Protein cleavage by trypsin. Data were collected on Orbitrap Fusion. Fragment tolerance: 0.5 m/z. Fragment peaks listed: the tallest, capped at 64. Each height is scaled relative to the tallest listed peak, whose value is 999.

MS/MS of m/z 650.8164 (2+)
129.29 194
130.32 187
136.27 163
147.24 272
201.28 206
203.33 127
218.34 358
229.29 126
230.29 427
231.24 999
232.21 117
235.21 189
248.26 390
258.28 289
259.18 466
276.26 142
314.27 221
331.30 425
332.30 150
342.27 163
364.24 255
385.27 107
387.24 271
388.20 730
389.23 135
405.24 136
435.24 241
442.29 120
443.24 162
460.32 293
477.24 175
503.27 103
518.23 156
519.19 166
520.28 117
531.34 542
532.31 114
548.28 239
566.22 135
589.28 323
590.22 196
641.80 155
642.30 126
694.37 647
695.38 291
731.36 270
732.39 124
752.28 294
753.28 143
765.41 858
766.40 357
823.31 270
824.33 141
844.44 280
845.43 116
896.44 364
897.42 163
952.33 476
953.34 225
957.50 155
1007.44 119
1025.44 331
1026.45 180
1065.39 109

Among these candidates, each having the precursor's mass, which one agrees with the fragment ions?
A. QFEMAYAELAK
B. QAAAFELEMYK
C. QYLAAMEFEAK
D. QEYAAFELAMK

Answer: A

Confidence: high, 99%
Fragment ions: 765.41: y7; 388.20: b3-NH3; 694.37: y6; 531.34: y5; 259.18: b2-NH3; 331.30: y3; 248.26: a2; 896.44: y8; 218.34: y2; 766.40: y7 iso1; 1025.44: y9; 589.28: b5-H2O; 752.28: b6-H2O; 460.32: y4; 695.38: y6 iso1; 147.24: y1; 387.24: b3-H2O; 823.31: b7-H2O; 314.27: y3-NH3; 1026.45: y9 iso1; 519.19: b4-NH3; 897.42: y8 iso1; 443.24: y4-NH3; 518.23: b4-H2O; 641.80: parent-H2O(2+); 276.26: b2; 405.24: b3; 389.23: b3-NH3 iso1; 442.29: y4-H2O; 532.31: y5 iso1